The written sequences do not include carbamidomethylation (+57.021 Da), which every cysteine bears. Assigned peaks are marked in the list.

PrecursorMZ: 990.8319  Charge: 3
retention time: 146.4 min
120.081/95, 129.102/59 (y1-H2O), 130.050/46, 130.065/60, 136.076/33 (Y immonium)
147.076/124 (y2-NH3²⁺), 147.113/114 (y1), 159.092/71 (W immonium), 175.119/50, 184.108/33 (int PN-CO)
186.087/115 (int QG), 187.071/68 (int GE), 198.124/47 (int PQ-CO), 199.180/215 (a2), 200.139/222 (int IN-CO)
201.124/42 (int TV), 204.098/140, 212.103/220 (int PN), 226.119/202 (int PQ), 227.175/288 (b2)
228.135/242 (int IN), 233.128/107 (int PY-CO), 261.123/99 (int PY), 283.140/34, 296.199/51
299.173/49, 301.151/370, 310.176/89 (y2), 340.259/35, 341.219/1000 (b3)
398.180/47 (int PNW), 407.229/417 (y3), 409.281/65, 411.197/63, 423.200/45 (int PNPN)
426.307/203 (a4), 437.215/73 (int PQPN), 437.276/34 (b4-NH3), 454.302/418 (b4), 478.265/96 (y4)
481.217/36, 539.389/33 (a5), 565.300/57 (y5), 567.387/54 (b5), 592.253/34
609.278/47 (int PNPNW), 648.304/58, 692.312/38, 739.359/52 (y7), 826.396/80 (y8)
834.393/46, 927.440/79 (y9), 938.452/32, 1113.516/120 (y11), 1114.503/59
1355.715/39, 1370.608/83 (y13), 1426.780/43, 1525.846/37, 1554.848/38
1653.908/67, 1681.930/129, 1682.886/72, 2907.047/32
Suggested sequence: LINIIPQPNPNWTVEQGETSSSSAPYK, very strong, 99%
Monoisotopic mass: 2969.4771 Da; Error: -1.1 ppm; Intensity explained: 75%; Bond coverage: 14 of 26; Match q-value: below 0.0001; From protein: Probable nucleotide sugar epimerase (wbnF, B4EXS2); Location: 231-257; Protein's organism: Proteus mirabilis; Observed mass: 2969.474 Da; Order not shown by the fragments: P6-V14, E15-Q16, G17-E18

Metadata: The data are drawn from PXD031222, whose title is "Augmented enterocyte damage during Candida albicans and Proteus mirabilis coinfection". The study covers Candida albicans and Proteus mirabilis HI4320. Recorded for this sample: strain: HI4320; medium: KBM cell culture medium; treatment: none (unconditioned medium); time: 5 h. Protease used: trypsin. MS instrument: Q Exactive HF.